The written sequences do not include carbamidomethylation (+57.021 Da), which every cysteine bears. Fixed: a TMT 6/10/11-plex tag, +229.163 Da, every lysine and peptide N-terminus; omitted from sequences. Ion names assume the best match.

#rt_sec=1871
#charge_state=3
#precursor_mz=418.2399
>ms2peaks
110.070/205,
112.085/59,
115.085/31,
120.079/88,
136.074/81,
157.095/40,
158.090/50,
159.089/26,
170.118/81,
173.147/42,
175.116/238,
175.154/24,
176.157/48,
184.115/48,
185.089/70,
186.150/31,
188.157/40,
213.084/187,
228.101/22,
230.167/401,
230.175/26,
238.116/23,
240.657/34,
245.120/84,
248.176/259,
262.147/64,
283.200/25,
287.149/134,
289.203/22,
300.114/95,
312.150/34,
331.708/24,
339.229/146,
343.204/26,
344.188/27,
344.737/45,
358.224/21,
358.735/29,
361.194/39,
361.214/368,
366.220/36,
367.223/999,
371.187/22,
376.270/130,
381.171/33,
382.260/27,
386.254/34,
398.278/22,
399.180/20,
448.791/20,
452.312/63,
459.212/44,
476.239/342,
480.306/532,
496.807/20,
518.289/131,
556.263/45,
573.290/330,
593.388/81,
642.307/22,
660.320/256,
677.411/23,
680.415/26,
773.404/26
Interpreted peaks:
175.116: y1 +R
262.147: y2 +S
361.214: y3 +V
476.239: y4 +D
573.290: y5 +P
287.149: y5(2+)
660.320: y6 +S
773.404: y7 +L
367.223: b1 +H
184.115: b1(2+)
480.306: b2 +L
240.657: b2(2+)
593.388: b3 +L
680.415: b4 +S
158.090: y1-17
245.120: y2-17
343.204: y3-18
344.188: y3-17
459.212: y4-17
556.263: y5-17
642.307: y6-18
331.708: b4-18(2+)
339.229: a1
452.312: a2
157.095: int SP-28
185.089: int SP
213.084: int PD
300.114: int SPD
312.150: int PDV
399.180: int SPDV
110.070: imm(H)
112.085: imm(R-17)
230.167: whole tag
Peptide: HLLSPDVSR
Probability correct: 99%
PTMs: only the fixed ones | Elemental formula: C52[13C]4H94N15[15N]O16 | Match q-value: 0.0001 | Neutral mass: 1251.698 Da | Order not fixed by the main ion series: none

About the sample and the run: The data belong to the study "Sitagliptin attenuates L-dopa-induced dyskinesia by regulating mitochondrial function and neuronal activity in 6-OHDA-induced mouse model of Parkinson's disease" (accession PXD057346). The sample comes from Mus musculus. Sample details: run type: fraction series; material: striatum; mixed conditions: vehicle + L-dopa and sitagliptin + L-dopa; fraction: fraction 01. Proteins were subjected to digestion with trypsin. Instrument = Orbitrap Exploris 240; fragmentation = HCD.